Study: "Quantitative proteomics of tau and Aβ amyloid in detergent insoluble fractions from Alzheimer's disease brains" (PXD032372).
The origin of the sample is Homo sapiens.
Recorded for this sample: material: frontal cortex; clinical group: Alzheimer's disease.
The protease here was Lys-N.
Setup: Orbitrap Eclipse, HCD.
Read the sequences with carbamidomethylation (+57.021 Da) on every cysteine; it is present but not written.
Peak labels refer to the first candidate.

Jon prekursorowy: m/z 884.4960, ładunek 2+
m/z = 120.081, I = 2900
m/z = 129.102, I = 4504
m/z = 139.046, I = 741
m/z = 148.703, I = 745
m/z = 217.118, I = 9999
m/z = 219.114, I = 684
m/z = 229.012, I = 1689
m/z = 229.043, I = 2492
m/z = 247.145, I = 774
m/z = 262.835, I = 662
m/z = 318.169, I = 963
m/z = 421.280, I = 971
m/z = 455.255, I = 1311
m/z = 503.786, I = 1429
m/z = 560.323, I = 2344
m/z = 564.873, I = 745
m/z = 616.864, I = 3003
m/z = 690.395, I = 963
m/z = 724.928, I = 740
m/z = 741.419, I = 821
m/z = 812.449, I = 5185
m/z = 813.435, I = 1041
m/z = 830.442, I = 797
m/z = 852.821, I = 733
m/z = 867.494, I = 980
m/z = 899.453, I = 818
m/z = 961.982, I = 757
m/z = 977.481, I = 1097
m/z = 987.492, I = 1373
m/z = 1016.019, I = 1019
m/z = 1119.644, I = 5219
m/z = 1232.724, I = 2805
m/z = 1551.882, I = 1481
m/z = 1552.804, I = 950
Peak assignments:
y2	217.118
b11	1119.644
b8	812.449
b12++	616.864
imm(F)	120.081
b12	1232.724
b11++	560.323
b15	1551.882
b10++	503.786
b9++	455.255
int. PPII	421.280
y3	318.169
b13++	690.395
b7	741.419
int. FA	219.114
Proposed peptide: KPVVSTEAPPIIFATPT
Confidence: 99%
Mods: none; Theoretical neutral mass: 1766.9818 Da; Mass error: -2.5 ppm; Share of listed intensity explained: 64%; Backbone bonds with an ion: 9 of 16; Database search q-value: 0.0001; Precursor neutral mass: 1766.977 Da; Stretches of unproven order: K1-E7, P16-T17